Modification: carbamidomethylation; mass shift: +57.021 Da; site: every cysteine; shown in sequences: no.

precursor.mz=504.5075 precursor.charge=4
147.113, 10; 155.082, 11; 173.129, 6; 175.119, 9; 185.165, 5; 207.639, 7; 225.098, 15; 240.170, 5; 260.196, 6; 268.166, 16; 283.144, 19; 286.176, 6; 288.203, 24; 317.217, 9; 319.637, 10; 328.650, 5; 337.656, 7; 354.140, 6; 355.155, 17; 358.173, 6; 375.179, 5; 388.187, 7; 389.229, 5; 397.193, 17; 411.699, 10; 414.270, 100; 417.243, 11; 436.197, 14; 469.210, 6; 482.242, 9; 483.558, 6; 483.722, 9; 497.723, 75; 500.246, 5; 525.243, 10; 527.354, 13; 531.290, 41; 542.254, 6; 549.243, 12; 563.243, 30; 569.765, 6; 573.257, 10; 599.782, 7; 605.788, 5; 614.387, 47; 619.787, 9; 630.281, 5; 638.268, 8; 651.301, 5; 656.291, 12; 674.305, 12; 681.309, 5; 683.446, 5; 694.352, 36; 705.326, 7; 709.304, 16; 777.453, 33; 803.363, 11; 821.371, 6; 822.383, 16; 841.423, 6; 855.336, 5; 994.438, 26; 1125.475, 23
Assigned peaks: 147.113 y1, 260.196 y2, 317.217 y3, 414.270 y4, 207.639 y4++, 527.354 y5, 614.387 y6, 777.453 y7, 389.229 y7++, 225.098 b2, 354.140 b3, 638.268 b5, 319.637 b5++, 709.304 b6, 355.155 b6++, 822.383 b7, 411.699 b7++, 469.210 b8++, 994.438 b9, 497.723 b9++, 1125.475 b10, 563.243 b10++, 619.787 b11++, 531.290 y10-NH3++, 681.309 a6, 500.246 precursor-NH3++++, 155.082 internal PG, 268.166 internal LPG
Leading candidate: SHEFHAIN[+0.9840]GMIYSLPGLK, probability 0.99
Formula: C92H139N23O26S
Precursor mass error: +1.3 ppm
Share of listed intensity explained: 63%
Backbone bonds with an ion: 15 of 17
Organism: Homo sapiens
Measured neutral mass: 2014.001 Da

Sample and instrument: The biological material was derived from Homo sapiens. Sample conditions: material: peripheral blood mononuclear cell nuclear extract; treatment: none (nuclear proteome); extract: nuclear extract, FASP digest; method: label-free, SAX fractionation; fraction: SAX pH 5. Enzymatic digestion was performed using trypsin. The technique used to fragment the peptides was HCD.